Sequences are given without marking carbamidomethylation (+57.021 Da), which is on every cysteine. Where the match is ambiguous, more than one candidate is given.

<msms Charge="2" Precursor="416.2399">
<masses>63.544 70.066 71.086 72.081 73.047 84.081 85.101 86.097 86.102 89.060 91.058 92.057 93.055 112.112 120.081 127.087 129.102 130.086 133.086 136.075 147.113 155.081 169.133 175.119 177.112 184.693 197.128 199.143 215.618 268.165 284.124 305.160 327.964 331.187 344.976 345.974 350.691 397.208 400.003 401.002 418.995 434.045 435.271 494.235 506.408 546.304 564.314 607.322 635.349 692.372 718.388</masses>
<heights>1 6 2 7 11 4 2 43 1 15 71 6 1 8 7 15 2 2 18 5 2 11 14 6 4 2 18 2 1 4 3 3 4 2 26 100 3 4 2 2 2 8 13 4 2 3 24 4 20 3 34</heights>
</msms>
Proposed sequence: GPIEFIR - 0.85
Modified residues: none; Elemental formula: C39H62N10O10; Precursor error: +0.3 ppm; Matched intensity: 25%; Bonds covered: 4 of 6; Protein: histidine kinase (SAMN05444388_107190, A0A1M5QVY1); Residues: 1278-1284; Measured neutral mass: 830.465 Da; Order not shown by the fragments: G1-P2, F5-I6
Annotation: P immonium (70.066), L/I immonium (86.097), F immonium (120.081), a2 (127.087), b2 (155.081), y1 (175.119), b3 (268.165), b4 (397.208), y3 (435.271), y4-H2O (546.304), y4 (564.314)

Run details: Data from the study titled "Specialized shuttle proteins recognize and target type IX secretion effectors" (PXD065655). The sample was sourced from Flavobacterium johnsoniae. Sample conditions: strain: CJ1827 (streptomycin-resistant derivative of ATCC 17061); material: cell lysate; medium: Casitone Yeast Extract (CYE); extract: anti-GFP co-immunoprecipitation after DSSO cross-linking. The protease used was trypsin. MS/MS acquired on Q Exactive Plus. Note that fragments of known charge are reported as if singly charged.